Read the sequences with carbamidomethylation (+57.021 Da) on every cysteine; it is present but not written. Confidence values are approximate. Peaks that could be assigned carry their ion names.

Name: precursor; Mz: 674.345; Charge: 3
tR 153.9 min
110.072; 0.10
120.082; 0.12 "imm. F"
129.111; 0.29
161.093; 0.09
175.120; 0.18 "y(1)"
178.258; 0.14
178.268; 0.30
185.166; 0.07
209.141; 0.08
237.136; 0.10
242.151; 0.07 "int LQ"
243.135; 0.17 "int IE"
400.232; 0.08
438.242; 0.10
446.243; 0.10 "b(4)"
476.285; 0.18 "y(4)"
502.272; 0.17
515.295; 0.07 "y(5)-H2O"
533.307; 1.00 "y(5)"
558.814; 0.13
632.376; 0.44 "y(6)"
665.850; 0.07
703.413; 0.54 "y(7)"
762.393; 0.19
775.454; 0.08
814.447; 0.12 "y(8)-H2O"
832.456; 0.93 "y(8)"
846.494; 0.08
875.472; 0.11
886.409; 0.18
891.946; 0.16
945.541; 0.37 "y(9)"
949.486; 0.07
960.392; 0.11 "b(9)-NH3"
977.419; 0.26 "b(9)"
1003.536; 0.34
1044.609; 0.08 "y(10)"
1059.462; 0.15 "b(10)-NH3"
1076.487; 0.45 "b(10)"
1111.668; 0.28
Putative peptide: FGLQANEGCVIEAVGTISR
Probability correct: 99%
Close rivals: -
Modifications: only the fixed ones; Calculated mass: 2020.0048 Da; Bond coverage: 9 of 18; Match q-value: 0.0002

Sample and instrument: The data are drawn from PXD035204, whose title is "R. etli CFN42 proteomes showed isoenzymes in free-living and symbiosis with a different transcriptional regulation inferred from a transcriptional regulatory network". Sampled organism(s): Rhizobium etli CFN 42. Experimental condition: strain: CFN42; material: bacteroids from root nodules; setting: symbiosis with Phaseolus vulgaris; time: 18 days post-inoculation. Proteins were subjected to digestion with trypsin. The measurements used LTQ as the mass spectrometer and HCD for fragmentation.